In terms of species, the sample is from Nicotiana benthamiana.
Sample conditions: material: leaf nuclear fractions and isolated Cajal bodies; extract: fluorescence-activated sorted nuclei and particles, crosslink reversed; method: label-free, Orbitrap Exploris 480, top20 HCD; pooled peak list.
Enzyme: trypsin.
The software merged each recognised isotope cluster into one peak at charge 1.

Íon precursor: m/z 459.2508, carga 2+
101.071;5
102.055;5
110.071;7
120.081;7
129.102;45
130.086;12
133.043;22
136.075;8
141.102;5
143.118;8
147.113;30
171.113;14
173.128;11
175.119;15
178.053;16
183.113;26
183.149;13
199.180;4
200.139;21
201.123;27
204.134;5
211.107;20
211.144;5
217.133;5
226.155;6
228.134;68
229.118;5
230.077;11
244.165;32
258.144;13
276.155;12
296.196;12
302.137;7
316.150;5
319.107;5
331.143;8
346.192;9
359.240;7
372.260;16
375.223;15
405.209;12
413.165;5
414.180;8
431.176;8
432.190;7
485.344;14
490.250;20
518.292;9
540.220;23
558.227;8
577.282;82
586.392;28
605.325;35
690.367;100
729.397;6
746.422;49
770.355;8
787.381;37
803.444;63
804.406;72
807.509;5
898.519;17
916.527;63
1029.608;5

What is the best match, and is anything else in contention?
LNISDVEK
Match probability: 99%

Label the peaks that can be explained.
m/z 690.367: y6
m/z 577.282: y5
m/z 804.406: y7
m/z 228.134: b2
m/z 129.102: y1-H2O
m/z 787.381: y7-NH3
m/z 147.113: y1
m/z 201.123: internal IS
m/z 183.113: internal IS-H2O
m/z 200.139: a2
m/z 490.250: y4
m/z 211.107: b2-NH3
m/z 375.223: y3
m/z 258.144: y2-H2O
m/z 276.155: y2
m/z 130.086: y1-NH3
m/z 173.128: internal IS-CO
m/z 431.176: internal SDVE
m/z 316.150: internal ISD
m/z 102.055: imm. E
m/z 229.118: internal VE